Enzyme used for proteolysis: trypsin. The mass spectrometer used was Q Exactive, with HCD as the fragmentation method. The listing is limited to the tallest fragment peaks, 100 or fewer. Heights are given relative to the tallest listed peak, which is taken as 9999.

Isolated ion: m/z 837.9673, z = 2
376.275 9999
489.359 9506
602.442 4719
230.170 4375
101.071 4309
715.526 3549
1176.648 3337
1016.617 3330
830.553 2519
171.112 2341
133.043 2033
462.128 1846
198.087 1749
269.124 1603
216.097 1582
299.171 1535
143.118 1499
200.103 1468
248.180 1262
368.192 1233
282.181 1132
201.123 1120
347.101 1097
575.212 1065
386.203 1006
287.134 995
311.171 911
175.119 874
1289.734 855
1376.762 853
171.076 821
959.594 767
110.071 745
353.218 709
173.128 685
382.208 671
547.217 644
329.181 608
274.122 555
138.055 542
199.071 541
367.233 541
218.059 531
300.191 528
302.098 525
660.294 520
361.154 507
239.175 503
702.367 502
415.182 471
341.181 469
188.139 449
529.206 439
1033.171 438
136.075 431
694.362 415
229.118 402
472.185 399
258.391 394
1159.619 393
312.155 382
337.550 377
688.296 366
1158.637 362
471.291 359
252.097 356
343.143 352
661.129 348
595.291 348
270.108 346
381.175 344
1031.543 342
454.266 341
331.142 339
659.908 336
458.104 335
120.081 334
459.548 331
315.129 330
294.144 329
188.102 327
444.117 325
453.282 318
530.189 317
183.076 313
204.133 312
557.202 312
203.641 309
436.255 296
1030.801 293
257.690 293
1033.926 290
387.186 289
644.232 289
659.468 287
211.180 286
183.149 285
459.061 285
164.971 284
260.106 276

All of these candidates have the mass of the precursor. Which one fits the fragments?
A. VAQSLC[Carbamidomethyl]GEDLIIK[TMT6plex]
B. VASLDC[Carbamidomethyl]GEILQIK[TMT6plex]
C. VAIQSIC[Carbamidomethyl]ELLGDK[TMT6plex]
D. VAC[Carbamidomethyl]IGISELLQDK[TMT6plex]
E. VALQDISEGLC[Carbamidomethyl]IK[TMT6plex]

Answer: A
How many b and y ions does each candidate match? 13 for A, 3 for B, 3 for C, 3 for D and 3 for E.

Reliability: 0.99
Identified fragments:
mz,ion
376.275,y1
489.359,y2
602.442,y3
230.170,cleaved tag
101.071,imm(Q)
715.526,y4
1176.648,y8
1016.617,y7
830.553,y5
171.112,b2
133.043,imm(C(cam))
462.128,internal C[Carbamidomethyl]GED
198.087,internal QS-18
269.124,internal AQS-18
216.097,internal QS
299.171,b3
143.118,a2
200.103,internal AQ
368.192,b4-18
201.123,internal SL
347.101,internal C[Carbamidomethyl]GE
386.203,b4
287.134,internal AQS
311.171,internal QSL-18
1289.734,y9
1376.762,y10
959.594,y6
173.128,internal SL-28
329.181,internal QSL
274.122,internal LC[Carbamidomethyl]
218.059,internal C[Carbamidomethyl]G
302.098,internal GED
361.154,internal SLC[Carbamidomethyl]
415.182,internal GEDL
229.118,internal DL
1159.619,y8-17
1158.637,y8-18
343.143,internal SLC[Carbamidomethyl]-18
331.142,internal LC[Carbamidomethyl]G
188.102,internal QS-28